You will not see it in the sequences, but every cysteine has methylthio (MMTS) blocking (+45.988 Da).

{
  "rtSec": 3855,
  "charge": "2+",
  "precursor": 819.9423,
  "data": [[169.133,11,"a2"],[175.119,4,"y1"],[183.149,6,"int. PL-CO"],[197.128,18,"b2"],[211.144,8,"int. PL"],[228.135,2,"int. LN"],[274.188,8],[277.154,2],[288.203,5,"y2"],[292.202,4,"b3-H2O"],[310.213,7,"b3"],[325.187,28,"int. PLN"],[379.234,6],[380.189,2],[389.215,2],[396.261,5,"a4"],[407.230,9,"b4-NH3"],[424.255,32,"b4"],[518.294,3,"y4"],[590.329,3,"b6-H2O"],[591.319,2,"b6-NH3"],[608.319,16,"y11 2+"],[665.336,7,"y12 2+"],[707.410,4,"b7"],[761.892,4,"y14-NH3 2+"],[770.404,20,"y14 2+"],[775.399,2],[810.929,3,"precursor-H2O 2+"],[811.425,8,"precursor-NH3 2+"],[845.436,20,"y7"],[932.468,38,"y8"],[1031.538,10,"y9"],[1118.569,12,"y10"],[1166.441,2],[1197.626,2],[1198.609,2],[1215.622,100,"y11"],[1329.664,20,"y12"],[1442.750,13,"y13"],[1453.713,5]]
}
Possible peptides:
  VPLNPSVSPTETELR - near certain, 99%
Modifications: none | Bond coverage: 11 of 14 | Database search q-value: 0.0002 | Precursor neutral mass: 1637.870 Da | Stretches of unproven order: P9-E11, T12-E13

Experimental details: Species: Rattus norvegicus. The protein sample was treated with trypsin for digestion. Mass spectrometer Orbitrap Exploris 480, fragmentation HCD.